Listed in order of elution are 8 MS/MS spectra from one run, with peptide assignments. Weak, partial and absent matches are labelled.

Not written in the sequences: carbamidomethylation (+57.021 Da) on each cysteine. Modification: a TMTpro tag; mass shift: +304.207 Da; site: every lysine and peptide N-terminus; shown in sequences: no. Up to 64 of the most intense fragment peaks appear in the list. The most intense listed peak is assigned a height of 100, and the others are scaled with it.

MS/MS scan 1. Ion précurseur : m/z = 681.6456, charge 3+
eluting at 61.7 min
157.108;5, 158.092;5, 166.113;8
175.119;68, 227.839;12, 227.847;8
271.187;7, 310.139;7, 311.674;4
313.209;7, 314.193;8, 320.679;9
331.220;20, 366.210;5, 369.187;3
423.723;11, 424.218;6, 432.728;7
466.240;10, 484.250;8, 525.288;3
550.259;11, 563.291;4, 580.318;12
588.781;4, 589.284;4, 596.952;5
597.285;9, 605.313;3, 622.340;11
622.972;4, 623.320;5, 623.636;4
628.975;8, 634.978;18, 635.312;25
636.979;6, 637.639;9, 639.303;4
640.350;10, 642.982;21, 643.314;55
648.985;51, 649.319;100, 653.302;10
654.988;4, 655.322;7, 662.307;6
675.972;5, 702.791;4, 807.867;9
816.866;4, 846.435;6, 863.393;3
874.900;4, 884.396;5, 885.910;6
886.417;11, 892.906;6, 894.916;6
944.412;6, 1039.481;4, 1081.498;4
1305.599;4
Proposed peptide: NRS[Phospho]SDGGSEEPPDRR
ID confidence: toss-up
Runners-up: NRSS[Phospho]DGGSEEPPDRR (toss-up)
Assignments (top candidate):
157.108: y1-H2O
158.092: y1-NH3
166.113: y2^2+
175.119: y1
310.139: PPD internal
311.674: y5-H2O^2+
313.209: y2-H2O
314.193: y2-NH3
320.679: y5^2+
331.220: y2
366.210: b4-H3PO4^2+
369.187: PDR internal
423.723: b5-H3PO4^2+
466.240: PPDR internal
525.288: y4-H2O
550.259: y10^2+
588.781: b9-H3PO4^2+
589.284: b9-H3PO4^2+ iso1
622.340: y5-H2O
623.320: y5-NH3
640.350: y5
648.985: precursor-H3PO4^3+
649.319: precursor-H3PO4^3+ iso1
653.302: b10-H3PO4^2+
675.972: precursor-NH3^3+
807.867: b13-H3PO4^2+
846.435: b5-H3PO4
885.910: b14-H3PO4^2+
886.417: b14-H3PO4^2+ iso1
944.412: b5
1081.498: y10-H2O
1305.599: b10-H3PO4

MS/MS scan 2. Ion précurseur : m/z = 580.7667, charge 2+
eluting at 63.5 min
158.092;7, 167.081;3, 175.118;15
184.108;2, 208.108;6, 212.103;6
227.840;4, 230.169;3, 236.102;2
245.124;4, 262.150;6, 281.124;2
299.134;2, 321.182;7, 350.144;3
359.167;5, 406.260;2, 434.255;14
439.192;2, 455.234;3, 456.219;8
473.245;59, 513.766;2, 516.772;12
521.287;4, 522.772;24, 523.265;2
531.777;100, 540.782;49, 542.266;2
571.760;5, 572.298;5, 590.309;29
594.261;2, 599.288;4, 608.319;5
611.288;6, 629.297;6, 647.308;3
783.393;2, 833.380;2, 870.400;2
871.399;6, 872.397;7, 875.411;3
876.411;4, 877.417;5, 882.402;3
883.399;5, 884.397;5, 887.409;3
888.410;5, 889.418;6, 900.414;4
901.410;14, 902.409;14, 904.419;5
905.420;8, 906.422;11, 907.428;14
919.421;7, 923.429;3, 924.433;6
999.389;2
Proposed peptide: ESS[Phospho]PNSR
ID confidence: near certain
Assignments:
158.092: y1-NH3
175.118: y1
184.108: PN-CO internal
212.103: PN internal
245.124: y2-NH3
262.150: y2
281.124: PNS-H2O internal
299.134: PNS internal
359.167: y3-NH3
406.260: a1
434.255: b1
455.234: y4-H2O
456.219: y4-NH3
473.245: y4
521.287: b2
531.777: precursor-H3PO4^2+
542.266: y5-H3PO4
571.760: precursor-H2O^2+
590.309: b3-H3PO4
629.297: y6-H3PO4

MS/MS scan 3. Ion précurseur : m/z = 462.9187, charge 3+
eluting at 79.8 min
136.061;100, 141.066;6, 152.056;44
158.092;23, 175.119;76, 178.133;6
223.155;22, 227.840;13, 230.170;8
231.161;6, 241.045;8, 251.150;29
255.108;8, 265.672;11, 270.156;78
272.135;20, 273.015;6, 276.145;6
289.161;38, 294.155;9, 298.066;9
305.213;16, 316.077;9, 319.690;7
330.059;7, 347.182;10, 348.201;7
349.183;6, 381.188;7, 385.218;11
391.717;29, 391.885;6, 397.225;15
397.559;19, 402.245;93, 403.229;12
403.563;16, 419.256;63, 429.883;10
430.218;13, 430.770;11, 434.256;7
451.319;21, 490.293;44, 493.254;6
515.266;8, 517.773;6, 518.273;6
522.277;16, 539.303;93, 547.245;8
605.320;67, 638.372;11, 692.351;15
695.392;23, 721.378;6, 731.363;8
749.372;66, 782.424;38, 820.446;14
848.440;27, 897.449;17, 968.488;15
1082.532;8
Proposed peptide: NADSGVHLNR
ID confidence: near certain
Assignments:
158.092: y1-NH3
175.119: y1
223.155: HL-CO internal
251.150: HL internal
270.156: y4^2+
272.135: y2-NH3
289.161: y2
294.155: GVH internal
305.213: whole tag
319.690: y5^2+
348.201: y6^2+
381.188: SGVH internal
385.218: y3-NH3
391.717: y7^2+
402.245: y3
419.256: b1
490.293: b2
493.254: b7^2+
522.277: y4-NH3
539.303: y4
605.320: b3
638.372: y5
692.351: b4
695.392: y6
721.378: a5
731.363: b5-H2O
749.372: b5
782.424: y7
820.446: a6
848.440: b6
897.449: y8
968.488: y9

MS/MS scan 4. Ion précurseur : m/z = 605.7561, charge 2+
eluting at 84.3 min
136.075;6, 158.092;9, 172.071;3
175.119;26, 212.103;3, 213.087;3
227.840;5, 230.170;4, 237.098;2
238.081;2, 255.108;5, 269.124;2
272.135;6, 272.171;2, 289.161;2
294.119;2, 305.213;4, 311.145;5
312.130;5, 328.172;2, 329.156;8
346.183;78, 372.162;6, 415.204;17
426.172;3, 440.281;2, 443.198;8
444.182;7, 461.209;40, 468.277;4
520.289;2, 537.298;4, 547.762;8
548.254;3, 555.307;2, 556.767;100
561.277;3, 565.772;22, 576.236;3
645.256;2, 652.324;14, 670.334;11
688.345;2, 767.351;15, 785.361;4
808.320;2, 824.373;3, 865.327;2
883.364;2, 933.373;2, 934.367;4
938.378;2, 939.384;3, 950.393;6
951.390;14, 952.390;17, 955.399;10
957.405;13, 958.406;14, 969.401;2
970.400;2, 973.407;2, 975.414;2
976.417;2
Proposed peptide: YS[Phospho]DDGNR
ID confidence: near certain
Assignments:
136.075: imm(Y)
158.092: y1-NH3
172.071: GN internal
175.119: y1
272.135: y2-NH3
289.161: y2
305.213: whole tag
328.172: y3-H2O
329.156: y3-NH3
346.183: y3
440.281: a1
443.198: y4-H2O
444.182: y4-NH3
461.209: y4
468.277: b1
537.298: b2-H3PO4
556.767: precursor-H3PO4^2+
576.236: y5
645.256: y6-H3PO4
652.324: b3-H3PO4
767.351: b4-H3PO4
824.373: b5-H3PO4
865.327: b4

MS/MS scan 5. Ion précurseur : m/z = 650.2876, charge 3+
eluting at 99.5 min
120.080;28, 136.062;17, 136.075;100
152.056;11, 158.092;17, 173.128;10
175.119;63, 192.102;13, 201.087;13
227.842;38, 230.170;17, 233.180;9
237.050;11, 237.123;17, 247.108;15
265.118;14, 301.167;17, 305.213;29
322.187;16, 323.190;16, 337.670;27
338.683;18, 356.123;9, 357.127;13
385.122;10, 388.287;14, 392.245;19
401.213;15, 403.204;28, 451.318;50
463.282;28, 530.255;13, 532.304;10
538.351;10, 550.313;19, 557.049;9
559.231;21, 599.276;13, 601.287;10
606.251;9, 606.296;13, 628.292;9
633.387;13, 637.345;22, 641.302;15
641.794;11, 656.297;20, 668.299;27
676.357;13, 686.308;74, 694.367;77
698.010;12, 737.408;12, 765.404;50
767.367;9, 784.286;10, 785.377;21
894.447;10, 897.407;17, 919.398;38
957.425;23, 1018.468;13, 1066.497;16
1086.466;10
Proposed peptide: SASSGAEGDVSS[Phospho]EREP
ID confidence: very likely
Runners-up: SASSGAEGDVS[Phospho]SEREP (long shot)
Assignments (top candidate):
305.213: whole tag
392.245: b1
401.213: y3
463.282: b2
530.255: y4
532.304: b3-H2O
550.313: b3
599.276: y5-H3PO4
637.345: b4
676.357: b5-H2O
686.308: y6-H3PO4
694.367: b5
737.408: a6
765.404: b6
784.286: y6
785.377: y7-H3PO4
894.447: b7
957.425: y9-H3PO4
1066.497: b9
1086.466: y10-H3PO4

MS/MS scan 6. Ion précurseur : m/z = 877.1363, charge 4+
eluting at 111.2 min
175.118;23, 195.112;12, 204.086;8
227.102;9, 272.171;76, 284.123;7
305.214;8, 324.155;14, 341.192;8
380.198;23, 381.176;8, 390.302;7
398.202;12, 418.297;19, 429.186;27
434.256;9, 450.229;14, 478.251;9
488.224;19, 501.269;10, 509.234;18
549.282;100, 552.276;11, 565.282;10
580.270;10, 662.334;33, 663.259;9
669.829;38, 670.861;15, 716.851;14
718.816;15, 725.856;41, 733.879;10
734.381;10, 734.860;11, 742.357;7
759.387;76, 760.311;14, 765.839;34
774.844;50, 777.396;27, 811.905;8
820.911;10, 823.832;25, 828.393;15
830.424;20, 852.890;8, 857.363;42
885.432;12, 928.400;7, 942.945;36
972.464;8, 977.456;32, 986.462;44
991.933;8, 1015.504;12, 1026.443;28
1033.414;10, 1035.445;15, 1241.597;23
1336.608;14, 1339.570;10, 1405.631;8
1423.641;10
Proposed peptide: EDPQARPLEGS[Phospho]SSEDSPPEGQAPPSHS[Phospho]PR
ID confidence: likely
Runners-up: EDPQARPLEGSS[Phospho]SEDSPPEGQAPPSHS[Phospho]PR (long shot)
Assignments (top candidate):
175.118: y1
195.112: PP internal
227.102: PE internal
272.171: y2
284.123: PEG internal
305.214: whole tag
324.155: PPE internal
341.192: y3-H3PO4
380.198: y7-H3PO4^2+
381.176: PPEG internal
429.186: y7^2+
434.256: b1
478.251: y4-H3PO4
501.269: b6^2+
509.234: PPEGQ internal
549.282: b2
565.282: y5-H3PO4
580.270: PPEGQA internal
662.334: y6-H3PO4
663.259: y5
669.829: y13-H3PO4^2+
670.861: b9^2+
718.816: y13^2+
733.879: b11-H3PO4^2+
734.381: b11-H3PO4^2+ iso1
759.387: y7-H3PO4
760.311: y6
777.396: b12-H3PO4^2+
820.911: b13-H3PO4^2+
830.424: y8-H3PO4
857.363: y7
885.432: b14-H3PO4^2+
928.400: y8
942.945: b15-H3PO4^2+
986.462: b16-H3PO4^2+
991.933: b15^2+
1015.504: y10-H3PO4
1026.443: b16-H2O^2+
1035.445: b16^2+
1241.597: y12-H3PO4
1339.570: y12

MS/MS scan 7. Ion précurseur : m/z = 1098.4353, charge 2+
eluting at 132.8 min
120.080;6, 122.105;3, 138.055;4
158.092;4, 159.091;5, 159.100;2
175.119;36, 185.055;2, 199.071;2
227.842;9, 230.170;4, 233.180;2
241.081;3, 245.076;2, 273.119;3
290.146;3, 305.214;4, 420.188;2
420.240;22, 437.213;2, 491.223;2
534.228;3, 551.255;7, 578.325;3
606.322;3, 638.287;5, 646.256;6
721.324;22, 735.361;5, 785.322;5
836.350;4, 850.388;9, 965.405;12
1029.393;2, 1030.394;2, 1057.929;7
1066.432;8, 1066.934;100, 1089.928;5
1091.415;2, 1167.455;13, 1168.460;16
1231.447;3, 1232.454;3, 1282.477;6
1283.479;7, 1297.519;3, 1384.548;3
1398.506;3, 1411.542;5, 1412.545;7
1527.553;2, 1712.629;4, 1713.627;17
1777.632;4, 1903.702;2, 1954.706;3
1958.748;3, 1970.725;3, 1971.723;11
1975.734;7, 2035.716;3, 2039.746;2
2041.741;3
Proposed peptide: DWEDDSDEDM[Oxidation]SNFDR
ID confidence: near certain
Assignments:
120.080: imm(F)
158.092: y1-NH3
159.091: imm(W)
175.119: y1
273.119: y2-NH3
290.146: y2
305.214: whole tag
420.188: y3-NH3
420.240: b1
437.213: y3
534.228: y4-NH3
551.255: y4
578.325: a2
606.322: b2
638.287: y5
721.324: y6-CH4SO
735.361: b3
785.322: y6
836.350: y7-CH4SO
850.388: b4
965.405: b5
1029.393: y8
1030.394: y8 iso1
1066.432: precursor-CH4SO^2+
1089.928: precursor-NH3^2+
1167.455: y10-CH4SO
1168.460: y10-CH4SO iso1
1231.447: y10
1232.454: y10 iso1
1282.477: y11-CH4SO
1283.479: y11-CH4SO iso1
1411.542: b9
1412.545: b9 iso1
1712.629: y14-CH4SO

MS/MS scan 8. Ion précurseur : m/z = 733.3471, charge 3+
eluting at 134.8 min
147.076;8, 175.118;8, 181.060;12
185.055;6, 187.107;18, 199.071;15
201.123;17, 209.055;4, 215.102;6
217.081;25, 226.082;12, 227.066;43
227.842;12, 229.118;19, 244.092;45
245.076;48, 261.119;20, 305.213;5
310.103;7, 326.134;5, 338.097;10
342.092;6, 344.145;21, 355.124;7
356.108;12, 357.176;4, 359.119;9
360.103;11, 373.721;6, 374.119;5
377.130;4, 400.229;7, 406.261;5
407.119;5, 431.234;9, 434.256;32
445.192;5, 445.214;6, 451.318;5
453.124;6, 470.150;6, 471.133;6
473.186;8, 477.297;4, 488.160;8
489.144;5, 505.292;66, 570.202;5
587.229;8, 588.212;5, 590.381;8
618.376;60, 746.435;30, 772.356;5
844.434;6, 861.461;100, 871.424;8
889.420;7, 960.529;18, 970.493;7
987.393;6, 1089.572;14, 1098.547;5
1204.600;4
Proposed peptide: EET[Phospho]NEIQVVNEEPQR
ID confidence: very likely
Assignments:
175.118: y1
305.213: whole tag
400.229: y3
406.261: a1
434.256: b1
772.356: y6
871.424: y7
889.420: b5-H3PO4
970.493: y8
987.393: b5
1098.547: y9

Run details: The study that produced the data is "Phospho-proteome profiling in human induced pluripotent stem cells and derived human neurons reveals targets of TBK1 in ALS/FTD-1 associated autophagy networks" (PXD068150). organism=Homo sapiens. Recorded for this sample: method: TMTpro 18-plex, Orbitrap HCD MS2. The protein sample was treated with trypsin for digestion. Peptide fragmentation: HCD.